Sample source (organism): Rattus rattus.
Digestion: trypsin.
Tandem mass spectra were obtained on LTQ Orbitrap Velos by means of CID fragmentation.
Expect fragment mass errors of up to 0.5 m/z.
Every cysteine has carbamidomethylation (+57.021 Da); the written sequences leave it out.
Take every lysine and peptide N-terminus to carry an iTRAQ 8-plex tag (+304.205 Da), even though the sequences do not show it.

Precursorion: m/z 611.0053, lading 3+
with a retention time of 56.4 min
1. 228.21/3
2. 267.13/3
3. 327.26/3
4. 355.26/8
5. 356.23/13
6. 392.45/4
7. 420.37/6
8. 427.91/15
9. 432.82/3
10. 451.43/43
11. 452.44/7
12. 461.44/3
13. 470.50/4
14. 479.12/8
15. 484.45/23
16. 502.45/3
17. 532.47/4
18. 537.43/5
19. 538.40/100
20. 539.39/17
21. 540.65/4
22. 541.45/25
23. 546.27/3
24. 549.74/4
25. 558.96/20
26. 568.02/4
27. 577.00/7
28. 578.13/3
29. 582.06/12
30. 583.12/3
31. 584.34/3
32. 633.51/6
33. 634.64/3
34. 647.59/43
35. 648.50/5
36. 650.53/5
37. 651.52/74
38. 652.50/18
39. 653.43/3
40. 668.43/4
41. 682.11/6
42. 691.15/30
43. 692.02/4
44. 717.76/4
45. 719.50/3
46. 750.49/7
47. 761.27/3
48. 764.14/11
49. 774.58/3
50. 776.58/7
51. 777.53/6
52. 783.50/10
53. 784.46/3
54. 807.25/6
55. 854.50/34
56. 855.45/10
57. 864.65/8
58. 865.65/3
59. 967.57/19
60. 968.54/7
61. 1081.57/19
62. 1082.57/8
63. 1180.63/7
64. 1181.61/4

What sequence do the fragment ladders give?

A precursor at m/z 611.0053 with charge 3+ means a neutral mass of 1829.994 Da.

y ladder as read from the C-terminus, with water plus a proton (19.018) as the base:
y1 451.43: +432.41 = K(+304.21)
y2 538.40: +86.97 = S
y3 651.52: +113.12 = L/I
y4 750.49: +98.97 = V
y5 864.65: +114.16 = N
Remaining mass between the last y ion and MH+: 966.35 = residues not identified by this step

The b series is read from the N-terminus and starts from a proton (1.007):
b1 420.37: +419.36 = D with the terminal +304.21
b3 668.43: +248.06 = a gap that could be F + T, or M(+15.99) + T
b4 783.50: +115.07 = D
b5 854.50: +71.00 = A
b6 967.57: +113.07 = L/I
b7 1081.57: +114.00 = N
b8 1180.63: +99.06 = V
The whole peptide (MH+ - H2O) lies 632.36 above the last b ion, matching residues not identified by this step

Sequence with mass gaps: D<gap 248.06>DALNVLSK. Mass does not tell L from I, so L stands for either.

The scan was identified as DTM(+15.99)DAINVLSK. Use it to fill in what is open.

TM(+15.99) weighs 248.083, for the gap of 248.06.
Its calculated mass is 1830.002 Da, and the precursor gives 1829.994.

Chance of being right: 99%
Ions assigned: y2 at 538.40, y3 at 651.52, y1 at 451.43, b9^2 at 647.59, b5 at 854.50, b10^2 at 691.15, b7^2 at 541.45, b6^2 at 484.45, b6 at 967.57, b7 at 1081.57, y3+i at 652.50, y2+i at 539.39, b5^2 at 427.91, b8-18^2 at 582.06, b5+i at 855.45, b4 at 783.50, b7+i at 1082.57, y5 at 864.65, b8 at 1180.63, y1+i at 452.44, b6+i at 968.54, y4 at 750.49, b1 at 420.37, y3-18 at 633.51, b8+i at 1181.61, b3 at 668.43, b4+i at 784.46, y5^2 at 432.82, y3-18+i at 634.64, y5+i at 865.65